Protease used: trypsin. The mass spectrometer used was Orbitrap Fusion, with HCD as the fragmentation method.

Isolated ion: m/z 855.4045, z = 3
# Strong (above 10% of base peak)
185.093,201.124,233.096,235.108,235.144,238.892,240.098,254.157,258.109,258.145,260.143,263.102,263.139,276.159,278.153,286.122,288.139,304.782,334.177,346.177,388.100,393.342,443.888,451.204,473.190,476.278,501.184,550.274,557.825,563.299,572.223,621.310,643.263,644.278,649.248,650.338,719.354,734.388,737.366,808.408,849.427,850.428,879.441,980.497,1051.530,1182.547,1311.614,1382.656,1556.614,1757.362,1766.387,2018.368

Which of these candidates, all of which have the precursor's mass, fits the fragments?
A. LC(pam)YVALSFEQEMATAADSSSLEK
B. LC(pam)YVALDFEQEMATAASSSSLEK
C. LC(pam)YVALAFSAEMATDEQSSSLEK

Choice B (LC(pam)YVALDFEQEMATAASSSSLEK).

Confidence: high
Assignments: {"y2": 276.16, "y4": 476.28, "y5": 563.30, "y6": 650.34, "y7": 737.37, "y8": 808.41, "y9": 879.44, "y10": 980.50, "y11": 1051.53, "y12": 1182.55, "y13": 1311.61, "b2": 288.14, "b3": 451.20, "b4": 550.27, "b5": 621.31, "b6": 734.39, "b7": 849.43, "b11": 1382.66, "y2-H2O": 258.15, "y7-H2O": 719.35, "a2": 260.14, "SL internal": 201.12, "DF-CO internal": 235.11, "YV-CO internal": 235.14, "EQ-H2O internal": 240.10, "EQ internal": 258.11, "DF internal": 263.10, "YV internal": 263.14, "YVA internal": 334.18}